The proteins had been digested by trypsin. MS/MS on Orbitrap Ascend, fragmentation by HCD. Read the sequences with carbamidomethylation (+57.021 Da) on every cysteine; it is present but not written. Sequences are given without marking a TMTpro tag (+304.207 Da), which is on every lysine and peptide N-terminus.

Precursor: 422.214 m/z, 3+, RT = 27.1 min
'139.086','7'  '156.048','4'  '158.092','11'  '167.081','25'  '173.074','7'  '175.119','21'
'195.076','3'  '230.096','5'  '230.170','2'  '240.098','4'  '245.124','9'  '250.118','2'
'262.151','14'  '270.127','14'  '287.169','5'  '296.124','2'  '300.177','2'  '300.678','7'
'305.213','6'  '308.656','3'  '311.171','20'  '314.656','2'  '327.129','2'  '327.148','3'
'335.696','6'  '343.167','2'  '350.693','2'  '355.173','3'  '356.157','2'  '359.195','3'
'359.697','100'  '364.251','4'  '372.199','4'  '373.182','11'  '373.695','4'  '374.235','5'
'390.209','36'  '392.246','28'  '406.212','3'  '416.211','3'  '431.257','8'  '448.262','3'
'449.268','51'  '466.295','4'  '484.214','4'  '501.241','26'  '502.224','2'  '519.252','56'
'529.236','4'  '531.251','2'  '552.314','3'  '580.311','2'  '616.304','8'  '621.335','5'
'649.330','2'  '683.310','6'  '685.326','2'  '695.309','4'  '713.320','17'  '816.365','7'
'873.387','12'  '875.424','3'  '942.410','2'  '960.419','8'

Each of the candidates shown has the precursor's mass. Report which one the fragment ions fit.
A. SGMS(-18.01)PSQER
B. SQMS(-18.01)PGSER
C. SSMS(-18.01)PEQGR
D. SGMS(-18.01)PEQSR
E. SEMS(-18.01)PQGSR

Option D: SGMS(-18.01)PEQSR. The number of matched b and y ions is 12 for A, 3 for B, 4 for C, 15 for D and 4 for E.

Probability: 0.90
Peaks accounted for:
ion	m/z
y1	175.119
y2	262.151
y3	390.209
y4	519.252
y5	616.304
y5++	308.656
y6	685.326
y6++	343.167
y7	816.365
y8	873.387
b1	392.246
b2	449.268
b3	580.311
b4	649.330
b6	875.424
y1-NH3	158.092
y2-NH3	245.124
y3-H2O	372.199
y3-NH3	373.182
y4-H2O	501.241
y4-NH3	502.224
b2-H2O	431.257
a1	364.251
a3	552.314
a4	621.335
prec-H2O+++	416.211
int. S(-18.01)P-CO	139.086
int. S(-18.01)P	167.081
int. S(-18.01)PE	296.124
intact tag	305.213